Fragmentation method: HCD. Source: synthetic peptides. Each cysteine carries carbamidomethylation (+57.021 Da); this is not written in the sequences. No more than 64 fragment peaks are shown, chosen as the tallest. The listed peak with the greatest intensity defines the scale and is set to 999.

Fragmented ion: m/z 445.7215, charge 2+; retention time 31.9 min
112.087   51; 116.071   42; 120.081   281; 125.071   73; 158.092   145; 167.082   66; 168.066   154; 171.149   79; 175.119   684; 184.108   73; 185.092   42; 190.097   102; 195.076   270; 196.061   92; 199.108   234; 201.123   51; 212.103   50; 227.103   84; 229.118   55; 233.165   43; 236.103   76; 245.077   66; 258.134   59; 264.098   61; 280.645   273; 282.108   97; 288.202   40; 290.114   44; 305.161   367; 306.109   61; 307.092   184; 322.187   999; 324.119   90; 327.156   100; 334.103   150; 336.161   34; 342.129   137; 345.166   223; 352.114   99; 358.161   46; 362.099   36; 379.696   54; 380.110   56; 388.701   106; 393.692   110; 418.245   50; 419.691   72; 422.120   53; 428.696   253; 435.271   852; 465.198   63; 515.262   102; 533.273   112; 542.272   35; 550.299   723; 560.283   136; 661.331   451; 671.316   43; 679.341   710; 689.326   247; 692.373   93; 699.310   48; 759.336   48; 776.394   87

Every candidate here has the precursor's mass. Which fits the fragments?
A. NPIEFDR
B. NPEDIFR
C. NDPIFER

NPEDIFR, listed as B. Matched b and y ions stand at 5 for A, 8 for B and 3 for C.

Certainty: 99%
Fragment ions:
322.187  y2
435.271  y3
550.299  y4
679.341  y5
175.119  y1
661.331  y5-18
305.161  y2-17
120.081  imm(F)
195.076  b2-17
199.108  int(PE-28)
158.092  y1-17
342.129  int(PED)
533.273  y4-17
388.701  y6(2+)
324.119  b3-17
776.394  y6
227.103  int(PE)
184.108  a2
245.077  int(ED)
229.118  int(DI)
379.696  y6-18(2+)
112.087  imm(R-17)
201.123  int(DI-28)
418.245  y3-17
212.103  b2
358.161  int(EDI)